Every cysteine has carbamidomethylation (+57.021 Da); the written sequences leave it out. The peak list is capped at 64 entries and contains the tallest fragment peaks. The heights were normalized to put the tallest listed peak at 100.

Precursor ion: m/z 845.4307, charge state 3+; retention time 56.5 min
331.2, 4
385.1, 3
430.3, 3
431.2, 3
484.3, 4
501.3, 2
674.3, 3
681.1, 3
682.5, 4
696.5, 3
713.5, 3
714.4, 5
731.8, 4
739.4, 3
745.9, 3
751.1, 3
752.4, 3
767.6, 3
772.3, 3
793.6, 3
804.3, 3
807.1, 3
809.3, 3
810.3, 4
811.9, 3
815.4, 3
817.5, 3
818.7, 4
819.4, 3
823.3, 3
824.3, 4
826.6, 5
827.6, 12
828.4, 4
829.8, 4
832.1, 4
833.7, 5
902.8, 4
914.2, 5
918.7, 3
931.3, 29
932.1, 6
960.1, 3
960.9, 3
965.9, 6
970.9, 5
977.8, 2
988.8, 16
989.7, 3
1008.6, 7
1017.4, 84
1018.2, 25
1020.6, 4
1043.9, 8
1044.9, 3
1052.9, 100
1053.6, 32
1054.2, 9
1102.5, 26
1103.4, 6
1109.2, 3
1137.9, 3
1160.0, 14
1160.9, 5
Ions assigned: 331.2 (b3), 430.3 (b4), 501.3 (b5), 931.3 (y18++), 988.8 (y19++), 1017.4 (y20++), 1052.9 (y21++), 1102.5 (y22++), 1160.0 (y23++)
Rank 1: TNDVAGDGTTTATVLAQ(deam)AMIREGLK
Match probability: 0.65
Observed mass: 2533.270 Da

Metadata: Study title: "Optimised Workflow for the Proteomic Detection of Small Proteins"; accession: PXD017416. Taxonomy: Bacillus subtilis subsp. subtilis str. 168. Digest: trypsin. MS2 fragmentation method: CID. Expect fragment mass errors of up to 0.5 m/z.